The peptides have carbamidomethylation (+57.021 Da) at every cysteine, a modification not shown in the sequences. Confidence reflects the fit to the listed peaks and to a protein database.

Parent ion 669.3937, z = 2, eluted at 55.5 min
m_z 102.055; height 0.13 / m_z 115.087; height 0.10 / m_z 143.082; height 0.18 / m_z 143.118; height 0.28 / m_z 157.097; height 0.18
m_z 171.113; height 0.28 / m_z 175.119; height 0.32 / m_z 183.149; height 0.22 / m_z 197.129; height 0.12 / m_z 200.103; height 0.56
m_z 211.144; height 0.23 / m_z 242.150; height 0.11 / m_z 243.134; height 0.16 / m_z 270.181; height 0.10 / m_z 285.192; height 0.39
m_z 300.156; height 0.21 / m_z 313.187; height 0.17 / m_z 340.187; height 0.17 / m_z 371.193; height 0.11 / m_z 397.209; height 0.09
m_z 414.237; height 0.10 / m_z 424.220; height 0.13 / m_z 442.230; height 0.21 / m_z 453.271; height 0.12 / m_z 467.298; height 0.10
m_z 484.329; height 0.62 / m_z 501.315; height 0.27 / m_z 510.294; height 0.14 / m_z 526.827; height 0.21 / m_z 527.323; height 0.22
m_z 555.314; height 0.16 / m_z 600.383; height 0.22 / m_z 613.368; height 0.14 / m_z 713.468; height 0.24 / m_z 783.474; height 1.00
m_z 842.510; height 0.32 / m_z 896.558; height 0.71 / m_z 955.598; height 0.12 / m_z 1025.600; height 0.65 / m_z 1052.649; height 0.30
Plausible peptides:
1) VGEPLELVGIGVR, high
Modifications: none | Theoretical neutral mass: 1336.7715 Da | Error: +1.0 ppm | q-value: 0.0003 | Protein's organism: Frankia alni | Neutral mass: 1336.773 Da | Order not fixed by the main ion series: V1-G2, G9-V12
Peak identities:
m_z 102.055; height 0.13; label immonium E / m_z 115.087; height 0.10; label ? / m_z 143.082; height 0.18; label ? / m_z 143.118; height 0.28; label ? / m_z 157.097; height 0.18; label b2+
m_z 171.113; height 0.28; label ? / m_z 175.119; height 0.32; label y1+ / m_z 183.149; height 0.22; label ? / m_z 197.129; height 0.12; label ? / m_z 200.103; height 0.56; label ?
m_z 211.144; height 0.23; label ? / m_z 242.150; height 0.11; label ? / m_z 243.134; height 0.16; label ? / m_z 270.181; height 0.10; label LVG internal / m_z 285.192; height 0.39; label ?
m_z 300.156; height 0.21; label ? / m_z 313.187; height 0.17; label ? / m_z 340.187; height 0.17; label EPL internal / m_z 371.193; height 0.11; label ? / m_z 397.209; height 0.09; label GEPL internal
m_z 414.237; height 0.10; label ? / m_z 424.220; height 0.13; label ? / m_z 442.230; height 0.21; label ? / m_z 453.271; height 0.12; label PLEL internal / m_z 467.298; height 0.10; label ?
m_z 484.329; height 0.62; label ? / m_z 501.315; height 0.27; label y5+ / m_z 510.294; height 0.14; label ? / m_z 526.827; height 0.21; label y10++ / m_z 527.323; height 0.22; label ?
m_z 555.314; height 0.16; label ? / m_z 600.383; height 0.22; label y6+ / m_z 613.368; height 0.14; label ? / m_z 713.468; height 0.24; label y7+ / m_z 783.474; height 1.00; label ?
m_z 842.510; height 0.32; label y8+ / m_z 896.558; height 0.71; label ? / m_z 955.598; height 0.12; label y9+ / m_z 1025.600; height 0.65; label ? / m_z 1052.649; height 0.30; label y10+
Likely co-fragmented peptide: AAGLELLGEPVLR, 2+, precursor 669.39. Ions: 143.082 b2+ | 200.103 b3+ | 313.187 b4+ | 442.230 b5+ | 555.314 b6+ | 613.368 y5+ | 783.474 y7+ | 896.558 y8+ | 1025.600 y9+

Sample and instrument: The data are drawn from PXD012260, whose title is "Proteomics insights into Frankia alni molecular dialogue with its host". Sample source (organism): Frankia alni ACN14a. Conditions of this sample: strain: ACN14a. Peptides were generated by digestion with trypsin. Instrument | Q Exactive.